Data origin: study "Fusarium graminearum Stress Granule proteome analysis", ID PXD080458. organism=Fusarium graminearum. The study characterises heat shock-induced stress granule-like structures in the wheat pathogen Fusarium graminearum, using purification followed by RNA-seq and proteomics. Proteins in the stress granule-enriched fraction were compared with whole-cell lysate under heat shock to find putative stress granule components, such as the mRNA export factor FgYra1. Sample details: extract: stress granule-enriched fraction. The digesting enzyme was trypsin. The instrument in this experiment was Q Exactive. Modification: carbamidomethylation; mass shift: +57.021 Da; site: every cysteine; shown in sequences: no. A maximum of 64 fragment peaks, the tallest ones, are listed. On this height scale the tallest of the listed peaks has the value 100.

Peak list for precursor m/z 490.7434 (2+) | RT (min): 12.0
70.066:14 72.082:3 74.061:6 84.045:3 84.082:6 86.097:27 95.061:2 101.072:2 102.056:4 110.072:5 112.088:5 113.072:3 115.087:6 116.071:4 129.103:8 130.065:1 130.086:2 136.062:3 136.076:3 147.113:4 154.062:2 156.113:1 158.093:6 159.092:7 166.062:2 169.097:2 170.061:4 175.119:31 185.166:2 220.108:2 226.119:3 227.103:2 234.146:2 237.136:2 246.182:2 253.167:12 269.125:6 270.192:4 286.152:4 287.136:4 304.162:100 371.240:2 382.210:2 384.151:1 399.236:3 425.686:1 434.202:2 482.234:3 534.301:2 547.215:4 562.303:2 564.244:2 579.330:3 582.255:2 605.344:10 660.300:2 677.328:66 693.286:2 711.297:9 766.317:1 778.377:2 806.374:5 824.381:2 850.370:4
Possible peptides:
1. IREYDER - confident
Theoretical neutral mass: 979.4723 Da | Error: -0.1 ppm | Matched intensity: 71% | Backbone bonds with an ion: 6 of 6 | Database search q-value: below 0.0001 | Residues whose order the peaks leave open: none
Fragment annotation: 84.045 -> immonium E-H2O | 86.097 -> immonium L/I | 102.056 -> immonium E | 112.088 -> immonium R-NH3 | 136.076 -> immonium Y | 158.093 -> y1-NH3 | 175.119 -> y1 | 253.167 -> b2-NH3 | 270.192 -> b2 | 286.152 -> y2-H2O | 287.136 -> y2-NH3 | 304.162 -> y2 | 371.240 -> a3 | 382.210 -> b3-NH3 | 399.236 -> b3 | 425.686 -> y6-NH3²⁺ | 434.202 -> y6²⁺ | 482.234 -> p-NH3²⁺ | 534.301 -> a4 | 562.303 -> b4 | 564.244 -> y4-H2O | 582.255 -> y4 | 660.300 -> b5-NH3 | 677.328 -> b5 | 693.286 -> y5-H2O | 711.297 -> y5 | 778.377 -> a6 | 806.374 -> b6 | 850.370 -> y6-NH3